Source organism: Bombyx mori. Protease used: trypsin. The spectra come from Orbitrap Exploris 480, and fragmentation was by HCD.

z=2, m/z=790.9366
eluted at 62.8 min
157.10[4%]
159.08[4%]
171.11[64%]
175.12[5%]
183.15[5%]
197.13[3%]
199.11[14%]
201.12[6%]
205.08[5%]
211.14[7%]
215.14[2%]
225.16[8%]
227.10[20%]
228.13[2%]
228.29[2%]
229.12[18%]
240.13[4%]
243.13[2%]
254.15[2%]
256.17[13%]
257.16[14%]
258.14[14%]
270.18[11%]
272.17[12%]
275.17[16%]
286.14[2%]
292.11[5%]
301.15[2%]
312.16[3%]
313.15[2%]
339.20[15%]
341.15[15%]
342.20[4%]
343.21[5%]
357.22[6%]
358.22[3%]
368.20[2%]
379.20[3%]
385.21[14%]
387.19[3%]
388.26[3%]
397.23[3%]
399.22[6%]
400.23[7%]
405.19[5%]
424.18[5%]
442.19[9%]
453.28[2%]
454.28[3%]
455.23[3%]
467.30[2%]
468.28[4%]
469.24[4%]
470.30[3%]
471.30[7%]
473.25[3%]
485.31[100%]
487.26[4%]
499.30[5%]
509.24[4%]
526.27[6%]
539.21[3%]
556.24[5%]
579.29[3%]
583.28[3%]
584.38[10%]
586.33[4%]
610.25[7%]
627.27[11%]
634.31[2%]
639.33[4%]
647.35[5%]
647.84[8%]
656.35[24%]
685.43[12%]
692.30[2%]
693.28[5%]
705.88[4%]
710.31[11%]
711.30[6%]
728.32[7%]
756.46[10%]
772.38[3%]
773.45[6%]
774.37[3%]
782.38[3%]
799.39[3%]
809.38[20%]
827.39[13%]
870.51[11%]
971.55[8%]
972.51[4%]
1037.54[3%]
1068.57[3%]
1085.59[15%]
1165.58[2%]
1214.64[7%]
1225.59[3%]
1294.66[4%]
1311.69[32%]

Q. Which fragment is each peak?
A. y2 = 275.17; y3 = 388.26; y4 = 485.31; y5 = 584.38; y6 = 685.43; y7 = 756.46; y8 = 870.51; y9 = 971.55; y10 = 1085.59; y11 = 1214.64; y12 = 1311.69; y12 2+ = 656.35; y13 2+ = 705.88; b2 = 171.11; b3 = 270.18; y2-H2O = 257.16; y2-NH3 = 258.14; y4-H2O = 467.30; y4-NH3 = 468.28; y10-NH3 = 1068.57; y12-NH3 = 1294.66; y12-H2O 2+ = 647.35; y12-NH3 2+ = 647.84; internal PI-CO = 183.15; internal VP = 197.13; internal PE-CO = 199.11; internal TV = 201.12; internal PI = 211.14; internal PE = 227.10; internal PIQ = 339.20; internal PEN = 341.15; internal PENT = 442.19; internal PENTN = 556.24; internal PENTNA = 627.27

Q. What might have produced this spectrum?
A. AVVPENTNATVPIQK
Confidence in the match: very strong